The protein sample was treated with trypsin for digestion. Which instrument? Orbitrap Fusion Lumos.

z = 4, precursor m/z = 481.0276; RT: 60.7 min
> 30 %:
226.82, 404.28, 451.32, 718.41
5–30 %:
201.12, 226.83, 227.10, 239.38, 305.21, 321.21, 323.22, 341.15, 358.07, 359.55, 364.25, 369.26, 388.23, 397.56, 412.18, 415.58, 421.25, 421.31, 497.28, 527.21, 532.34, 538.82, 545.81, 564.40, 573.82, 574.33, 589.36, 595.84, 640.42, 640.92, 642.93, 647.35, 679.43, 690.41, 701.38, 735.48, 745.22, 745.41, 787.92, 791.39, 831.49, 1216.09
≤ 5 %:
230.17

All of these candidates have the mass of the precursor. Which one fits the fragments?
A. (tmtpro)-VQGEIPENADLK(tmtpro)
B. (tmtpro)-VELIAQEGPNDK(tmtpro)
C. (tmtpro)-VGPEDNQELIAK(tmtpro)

Pick A, (tmtpro)-VQGEIPENADLK(tmtpro). Compare the matched b and y ions: 10 for A, 2 for B and 2 for C.

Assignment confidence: 99%
Fragment matches:
- 305.21: cleaved tag
- 341.15: int(PEN)
- 404.28: b1
- 412.18: int(PENA)
- 451.32: y1
- 497.28: y6²⁺
- 527.21: int(PENAD)
- 532.34: b2
- 545.81: y7²⁺
- 564.40: y2
- 589.36: b3
- 679.43: y3
- 690.41: a4
- 701.38: b4-NH3
- 718.41: b4
- 831.49: b5